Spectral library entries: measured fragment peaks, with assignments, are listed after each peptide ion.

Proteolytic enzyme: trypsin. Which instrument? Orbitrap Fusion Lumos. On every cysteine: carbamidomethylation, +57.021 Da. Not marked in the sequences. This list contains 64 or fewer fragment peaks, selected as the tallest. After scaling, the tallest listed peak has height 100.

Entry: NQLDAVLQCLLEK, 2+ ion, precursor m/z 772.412
> (115.050 : 8.8)
> (129.102 : 5.1) [y1-18]
> (132.077 : 60.5)
> (147.113 : 7.8) [y1]
> (171.149 : 5.0)
> (181.061 : 4.9)
> (184.071 : 6.8)
> (198.087 : 5.5)
> (199.143 : 4.6)
> (209.055 : 17.5)
> (215.113 : 4.9) [a2]
> (226.082 : 51.0) [b2-17]
> (242.149 : 7.1) [internal QL]
> (243.108 : 100.0) [b2]
> (258.145 : 8.0) [y2-18]
> (274.121 : 8.1) [internal CL]
> (276.155 : 9.1) [y2]
> (286.139 : 8.9) [internal DAV]
> (293.160 : 5.3)
> (294.145 : 6.8)
> (297.155 : 4.0)
> (300.154 : 5.0) [internal LDA]
> (311.171 : 8.8)
> (322.140 : 6.1)
> (339.165 : 10.5) [b3-17]
> (356.190 : 27.3) [b3]
> (385.151 : 7.3)
> (387.206 : 8.5) [internal CLL]
> (389.240 : 15.4) [y3]
> (395.155 : 3.9)
> (399.223 : 7.8) [internal LDAV]
> (402.179 : 17.6) [internal LQC]
> (411.186 : 4.6)
> (424.254 : 5.0)
> (436.183 : 8.3)
> (437.167 : 9.0)
> (454.189 : 7.6) [b4-17]
> (471.219 : 11.5) [b4]
> (498.239 : 5.1)
> (502.323 : 16.2) [y4]
> (507.220 : 4.4)
> (508.205 : 5.5)
> (515.264 : 11.1) [internal LQCL]
> (516.253 : 6.1)
> (525.233 : 6.3) [b5-17]
> (527.280 : 4.3)
> (542.250 : 7.1)
> (596.300 : 6.1)
> (628.350 : 4.1)
> (662.353 : 36.0) [y5]
> (687.318 : 8.5)
> (790.412 : 27.7) [y6]
> (800.395 : 9.4)
> (828.405 : 4.6)
> (903.495 : 78.0) [y7]
> (913.484 : 4.9)
> (927.482 : 6.1)
> (1002.562 : 32.9) [y8]
> (1041.514 : 7.3)
> (1073.602 : 32.6) [y9]
> (1188.627 : 59.8) [y10]
> (1231.559 : 7.1)
> (1301.714 : 44.5) [y11]
> (1344.655 : 3.7)
Confidence in the match: 99%